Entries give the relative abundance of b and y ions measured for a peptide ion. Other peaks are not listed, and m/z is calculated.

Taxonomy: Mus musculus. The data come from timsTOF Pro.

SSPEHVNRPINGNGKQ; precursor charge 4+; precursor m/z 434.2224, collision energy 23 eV
332.193 172 y3
446.236 257 y4
492.273 267 y9²⁺
503.257 262 y5
549.294 570 y10²⁺
598.828 999 y11²⁺
616.313 373 b11²⁺
617.300 303 y6
644.823 383 b12²⁺
667.358 490 y12²⁺
730.355 237 b14²⁺
731.879 257 y13²⁺
827.437 192 y8
1097.581 202 y10

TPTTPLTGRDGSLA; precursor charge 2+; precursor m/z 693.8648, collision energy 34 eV
300.155 493 b3
401.203 999 b4
611.340 344 b6
618.321 311 y6
675.342 409 y7
712.388 58 b7
769.409 130 b8
776.390 467 y8
889.474 623 y9
925.510 350 b9
986.527 753 y10
1087.574 266 y11
1097.559 136 b11

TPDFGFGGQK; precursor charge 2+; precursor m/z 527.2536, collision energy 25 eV
314.135 255 b3
389.214 607 y4
461.203 480 b4
536.283 930 y5
593.304 999 y6
665.293 264 b6
722.314 372 b7
740.373 970 y7
855.400 862 y8
907.394 607 b9
952.452 353 y9

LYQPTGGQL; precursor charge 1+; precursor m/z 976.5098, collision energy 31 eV
405.213 554 b3
572.304 999 y6
603.314 359 b5
660.335 492 b6
700.362 273 y7
717.357 187 b7
845.415 695 b8
863.426 312 y8

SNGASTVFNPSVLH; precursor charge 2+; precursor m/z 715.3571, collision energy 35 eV
330.141 999 b4
455.261 423 y4
518.221 643 b6
552.314 601 y5
666.357 356 y6
764.357 161 b8
813.425 533 y7
878.400 271 b9
912.494 220 y8
1013.541 93 y9
1100.573 483 y10

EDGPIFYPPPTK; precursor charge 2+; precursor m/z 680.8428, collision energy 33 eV
302.098 464 b3
345.213 592 y3
399.151 435 b4
442.266 992 y4
512.235 535 b5
539.319 557 y5
659.304 507 b6
702.382 457 y6
822.367 350 b7
849.451 999 y7
962.535 250 y8
1016.472 407 b9
1059.587 300 y9

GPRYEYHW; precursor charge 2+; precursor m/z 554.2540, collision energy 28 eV
311.183 116 b3
342.156 217 y2
474.246 206 b4
505.219 262 y3
603.289 404 b5
766.352 999 b6
797.325 165 y5
903.411 479 b7
953.426 195 y6

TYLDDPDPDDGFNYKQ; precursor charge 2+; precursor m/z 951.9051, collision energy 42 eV
378.202 272 b3
438.235 184 y3
493.229 428 b4
552.278 298 y4
608.256 999 b5
699.346 107 y5
705.309 164 b6
756.367 226 y6
820.336 485 b7
871.394 155 y7
917.389 41 b8
986.421 208 y8
1032.416 108 b9
1083.474 529 y9

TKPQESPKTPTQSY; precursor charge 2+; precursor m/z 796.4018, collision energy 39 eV
397.172 206 y3
455.261 525 b4
498.219 494 y4
584.304 721 b5
595.272 999 y5
671.336 463 b6
696.320 947 y6
768.389 731 b7
896.484 525 b8
921.468 608 y8
997.531 412 b9
1008.500 113 y9

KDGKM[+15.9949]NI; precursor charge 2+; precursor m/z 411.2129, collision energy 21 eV
301.151 270 b3
393.180 532 y3
429.246 450 b4
521.275 246 y4
576.281 442 b5
578.297 581 y5
690.324 205 b6
693.324 999 y6